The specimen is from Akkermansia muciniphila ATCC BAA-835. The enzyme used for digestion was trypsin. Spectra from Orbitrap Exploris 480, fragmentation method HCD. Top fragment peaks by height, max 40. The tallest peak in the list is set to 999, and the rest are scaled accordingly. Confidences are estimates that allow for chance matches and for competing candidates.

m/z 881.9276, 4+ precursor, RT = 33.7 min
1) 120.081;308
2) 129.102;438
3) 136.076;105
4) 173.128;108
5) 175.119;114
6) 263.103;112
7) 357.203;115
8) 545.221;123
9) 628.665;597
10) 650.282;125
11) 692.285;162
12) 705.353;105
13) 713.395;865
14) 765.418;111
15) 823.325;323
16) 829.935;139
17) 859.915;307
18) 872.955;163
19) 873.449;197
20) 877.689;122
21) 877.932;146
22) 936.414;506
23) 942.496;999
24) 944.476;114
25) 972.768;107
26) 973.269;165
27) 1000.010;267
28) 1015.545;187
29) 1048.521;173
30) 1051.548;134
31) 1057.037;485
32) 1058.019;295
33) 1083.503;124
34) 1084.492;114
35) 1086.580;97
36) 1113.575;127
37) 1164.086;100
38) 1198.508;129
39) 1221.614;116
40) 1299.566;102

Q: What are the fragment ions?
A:
  175.119 y1+ +R
  713.395 y6+
  357.203 y6++
  1015.545 y9+ +SSK
  1086.580 y10+ +A
  765.418 y14++
  829.935 y15++ +E
  942.496 y17++ +PQ
  628.665 y17+++
  1000.010 y18++ +D
  1057.037 y19++ +N
  1113.575 y20++ +L
  1164.086 y21++ +T
  1221.614 y22++ +D
  545.221 b5+
  692.285 b6+ +F
  823.325 b7+ +M
  936.414 b8+ +I
  1083.503 b9+ +F
  1198.508 b10+ +D
  1299.566 b11+ +T
  650.282 b11++
  1048.521 y19-NH3++
  263.103 DF internal
  120.081 immonium F

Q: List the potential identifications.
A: DADKDFMIFDTLNDPQESKDLASSKPELQAR, probability 0.99